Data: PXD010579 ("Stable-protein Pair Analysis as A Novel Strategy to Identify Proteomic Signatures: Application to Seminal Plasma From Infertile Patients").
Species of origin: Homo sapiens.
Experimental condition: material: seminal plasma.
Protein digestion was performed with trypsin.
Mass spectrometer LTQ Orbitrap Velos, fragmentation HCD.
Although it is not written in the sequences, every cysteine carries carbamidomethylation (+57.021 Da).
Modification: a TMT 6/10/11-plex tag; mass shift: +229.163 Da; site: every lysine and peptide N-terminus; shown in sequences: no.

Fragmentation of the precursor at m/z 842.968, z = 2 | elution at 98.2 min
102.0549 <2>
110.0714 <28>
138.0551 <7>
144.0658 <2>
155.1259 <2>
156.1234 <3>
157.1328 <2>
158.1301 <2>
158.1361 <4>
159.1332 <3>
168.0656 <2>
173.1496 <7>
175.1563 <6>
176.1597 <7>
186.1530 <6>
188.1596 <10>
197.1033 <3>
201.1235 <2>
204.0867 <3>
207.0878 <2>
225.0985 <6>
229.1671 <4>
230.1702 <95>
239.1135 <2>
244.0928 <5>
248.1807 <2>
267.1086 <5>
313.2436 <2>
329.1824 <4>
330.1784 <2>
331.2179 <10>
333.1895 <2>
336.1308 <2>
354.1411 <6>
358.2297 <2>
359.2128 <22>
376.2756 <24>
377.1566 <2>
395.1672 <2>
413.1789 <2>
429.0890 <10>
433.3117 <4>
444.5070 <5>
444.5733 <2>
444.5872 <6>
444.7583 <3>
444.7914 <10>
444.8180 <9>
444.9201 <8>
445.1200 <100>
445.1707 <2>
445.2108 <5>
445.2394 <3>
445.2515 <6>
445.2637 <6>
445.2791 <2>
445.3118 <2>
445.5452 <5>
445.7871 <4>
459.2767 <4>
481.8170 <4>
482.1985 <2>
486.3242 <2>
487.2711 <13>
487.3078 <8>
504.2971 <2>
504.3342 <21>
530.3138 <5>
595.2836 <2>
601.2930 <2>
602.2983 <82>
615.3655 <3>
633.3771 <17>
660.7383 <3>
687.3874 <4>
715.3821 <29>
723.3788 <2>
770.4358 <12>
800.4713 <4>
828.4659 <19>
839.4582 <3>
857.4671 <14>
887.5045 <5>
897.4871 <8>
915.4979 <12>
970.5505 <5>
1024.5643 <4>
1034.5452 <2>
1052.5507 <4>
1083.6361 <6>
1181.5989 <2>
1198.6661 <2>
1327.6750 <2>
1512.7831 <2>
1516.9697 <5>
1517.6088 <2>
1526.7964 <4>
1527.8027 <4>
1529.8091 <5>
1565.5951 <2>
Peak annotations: 376.2756 -> y1 +K | 504.3342 -> y2 +Q | 633.3771 -> y3 +E | 770.4358 -> y4 +H | 857.4671 -> y5 +S | 970.5505 -> y6 +L | 1083.6361 -> y7 +L | 1198.6661 -> y8 +D | 359.2128 -> b1 +E | 487.2711 -> b2 +Q | 602.2983 -> b3 +D | 715.3821 -> b4 +L | 828.4659 -> b5 +L | 915.4979 -> b6 +S | 1052.5507 -> b7 +H | 1181.5989 -> b8 +E | 486.3242 -> y2-H2O | 487.3078 -> y2-NH3 | 615.3655 -> y3-H2O | 839.4582 -> y5-H2O | 897.4871 -> b6-H2O | 1034.5452 -> b7-H2O | 331.2179 -> a1 | 459.2767 -> a2 | 687.3874 -> a4 | 800.4713 -> a5 | 887.5045 -> a6 | 1024.5643 -> a7 | 197.1033 -> internal SH-CO | 201.1235 -> internal LS | 207.0878 -> internal SH-H2O | 225.0985 -> internal SH | 239.1135 -> internal HE-CO | 244.0928 -> internal QD | 267.1086 -> internal HE | 336.1308 -> internal SHE-H2O | 354.1411 -> internal SHE | 377.1566 -> internal HEQ-H2O | 395.1672 -> internal HEQ | 482.1985 -> internal SHEQ | 102.0549 -> imm(E) | 110.0714 -> imm(H) | 230.1702 -> whole tag
ID: EQDLLSHEQK
P(correct): 0.99
Alternative assignments: none
PTMs: only the fixed ones
Formula: C67[13C]8H123N17[15N]2O24
Monoisotopic mass: 1683.9197 Da
Explained intensity: 61%
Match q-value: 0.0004
Organism: Homo sapiens
Neutral mass: 1683.921 Da
Residues whose order the peaks leave open: none